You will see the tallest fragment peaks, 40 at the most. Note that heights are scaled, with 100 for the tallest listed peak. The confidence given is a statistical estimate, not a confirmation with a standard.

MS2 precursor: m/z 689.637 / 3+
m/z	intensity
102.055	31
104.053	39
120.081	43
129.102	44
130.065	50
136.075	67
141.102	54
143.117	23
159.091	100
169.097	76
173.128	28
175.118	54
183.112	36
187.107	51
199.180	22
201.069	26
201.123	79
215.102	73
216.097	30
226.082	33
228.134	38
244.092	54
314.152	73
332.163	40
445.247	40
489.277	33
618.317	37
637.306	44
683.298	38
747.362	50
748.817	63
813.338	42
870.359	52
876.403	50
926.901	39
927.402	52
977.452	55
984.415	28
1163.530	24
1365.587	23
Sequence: VDLNEMSDWTEEEK(+57.02)ER
Probability: 60%
Other candidates: VDLNEMSDWTEEEKE(+57.02)R (10%); none of these (30%)
What each peak is for the first candidate: 175.118 is y1; 489.277 is y3; 618.317 is y4; 747.362 is y5; 876.403 is y6; 977.452 is y7; 1163.530 is y8; 1365.587 is y10; 683.298 is y10(2+); 748.817 is y11(2+); 813.338 is y12(2+); 870.359 is y13(2+); 926.901 is y14(2+); 984.415 is y15(2+); 215.102 is b2; 187.107 is a2; 216.097 is int(NE-CO); 226.082 is int(NE-H2O); 228.134 is int(LN); 244.092 is int(NE); 102.055 is imm E; 104.053 is imm M; 159.091 is imm W; 927.402 is y14(2+) 13C

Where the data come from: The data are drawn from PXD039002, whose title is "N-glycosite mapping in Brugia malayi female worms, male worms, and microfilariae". Taxonomy: Brugia malayi. Worm lysis in SDS/DTT, FASP trypsin digestion, optional Fbs1-GYR N-glycopeptide enrichment, PNGase F deglycosylation in 18O water; nanoLC C18 (Aurora 25 cm) 180 min gradient, Q Exactive, top-10 stepped-energy HCD, technical triplicates. The proteins were cleaved with trypsin. Acquisition details: instrument Q Exactive, fragmentation HCD.